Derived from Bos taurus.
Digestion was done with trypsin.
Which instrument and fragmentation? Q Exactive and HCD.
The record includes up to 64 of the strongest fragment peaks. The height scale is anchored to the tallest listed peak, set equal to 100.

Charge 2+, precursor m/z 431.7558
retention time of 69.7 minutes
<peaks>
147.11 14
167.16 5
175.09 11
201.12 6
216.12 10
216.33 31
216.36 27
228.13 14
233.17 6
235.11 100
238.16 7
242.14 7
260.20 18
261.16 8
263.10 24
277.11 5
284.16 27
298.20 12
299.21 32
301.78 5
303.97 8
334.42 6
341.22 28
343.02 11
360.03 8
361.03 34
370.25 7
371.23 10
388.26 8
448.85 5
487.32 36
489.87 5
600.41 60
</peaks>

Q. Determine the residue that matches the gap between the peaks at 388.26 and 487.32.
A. A gap of 99.06 fits valine (V), residue mass 99.07.

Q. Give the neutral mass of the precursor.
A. 861.497 Da. Working: subtract the proton mass 1.00728 from the m/z, then multiply by 2.

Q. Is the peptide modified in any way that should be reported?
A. Modifications to report: none.

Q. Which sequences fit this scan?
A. DFLVQIK
Match confidence: 0.99

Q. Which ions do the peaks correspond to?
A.
- a2, 235.11
- y5, 600.41
- y4, 487.32
- LVQ internal, 341.22
- b2, 263.10
- y2, 260.20
- y1, 147.11
- VQ internal, 228.13
- y3-NH3, 371.23
- y3, 388.26
- FL internal, 261.16
- y3-H2O, 370.25
- FL-CO internal, 233.17